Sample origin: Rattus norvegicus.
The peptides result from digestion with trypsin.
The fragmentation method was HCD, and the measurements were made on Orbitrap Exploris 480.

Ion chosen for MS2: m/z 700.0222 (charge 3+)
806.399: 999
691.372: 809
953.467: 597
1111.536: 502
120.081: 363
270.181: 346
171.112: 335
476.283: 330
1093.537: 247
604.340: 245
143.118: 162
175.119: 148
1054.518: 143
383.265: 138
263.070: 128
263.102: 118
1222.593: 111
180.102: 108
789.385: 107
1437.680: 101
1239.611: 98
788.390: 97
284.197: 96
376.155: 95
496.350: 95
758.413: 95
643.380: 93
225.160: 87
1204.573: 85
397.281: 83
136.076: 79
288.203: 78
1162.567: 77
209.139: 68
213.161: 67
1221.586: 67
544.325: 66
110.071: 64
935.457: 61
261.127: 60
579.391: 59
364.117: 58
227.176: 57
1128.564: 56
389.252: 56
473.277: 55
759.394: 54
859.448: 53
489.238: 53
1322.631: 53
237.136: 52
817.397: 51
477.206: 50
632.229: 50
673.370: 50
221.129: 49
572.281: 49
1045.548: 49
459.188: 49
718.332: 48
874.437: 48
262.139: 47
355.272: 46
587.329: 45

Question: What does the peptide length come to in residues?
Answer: Peptide length = 19 residues.

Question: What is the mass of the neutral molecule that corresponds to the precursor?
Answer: Evaluating 3 × (m/z − 1.00728) gives 2097.045 Da.

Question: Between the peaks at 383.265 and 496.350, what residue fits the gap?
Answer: The spacing of 113.085 matches leucine or isoleucine (L/I), whose residue mass is 113.084.

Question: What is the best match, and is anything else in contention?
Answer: VAVLLM(ox)DTQGTFDSQSTLR
P(correct): 0.99

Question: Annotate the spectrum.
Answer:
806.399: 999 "y7"
691.372: 809 "y6"
953.467: 597 "y8"
1111.536: 502 "y10"
120.081: 363 "Imm-F"
270.181: 346 "b3"
171.112: 335 "b2"
476.283: 330 "y4"
1093.537: 247 "y10-H2O"
604.340: 245 "y5"
143.118: 162 "a2"
175.119: 148 "y1"
1054.518: 143 "y9"
383.265: 138 "b4"
263.070: 128 "internal M(ox)D"
263.102: 118 "internal FD"
1222.593: 111 "?"
180.102: 108 "?"
789.385: 107 "?"
1437.680: 101 "?"
1239.611: 98 "?"
788.390: 97 "y7-H2O"
284.197: 96 "internal AVL"
376.155: 95 "internal LM(ox)D"
496.350: 95 "b5"
758.413: 95 "b7"
643.380: 93 "b6"
225.160: 87 "?"
1204.573: 85 "?"
397.281: 83 "internal AVLL"
136.076: 79 "?"
288.203: 78 "y2"
1162.567: 77 "?"
209.139: 68 "?"
213.161: 67 "internal VL"
1221.586: 67 "y11-H2O"
544.325: 66 "?"
110.071: 64 "?"
935.457: 61 "y8-H2O"
261.127: 60 "internal LM(ox)"
579.391: 59 "?"
364.117: 58 "internal M(ox)DT"
227.176: 57 "internal LL"
1128.564: 56 "b11-NH3"
389.252: 56 "y3"
473.277: 55 "internal VLLM(ox)"
759.394: 54 "?"
859.448: 53 "?"
489.238: 53 "internal LLM(ox)D"
1322.631: 53 "y12-H2O"
237.136: 52 "?"
817.397: 51 "?"
477.206: 50 "?"
632.229: 50 "?"
673.370: 50 "y6-H2O"
221.129: 49 "?"
572.281: 49 "?"
1045.548: 49 "?"
459.188: 49 "?"
718.332: 48 "?"
874.437: 48 "?"
262.139: 47 "?"
355.272: 46 "a4"
587.329: 45 "?"

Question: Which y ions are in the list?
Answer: y1, y2, y3, y4, y5, y6, y7, y8, y9 and y10.

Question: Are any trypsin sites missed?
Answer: There are none.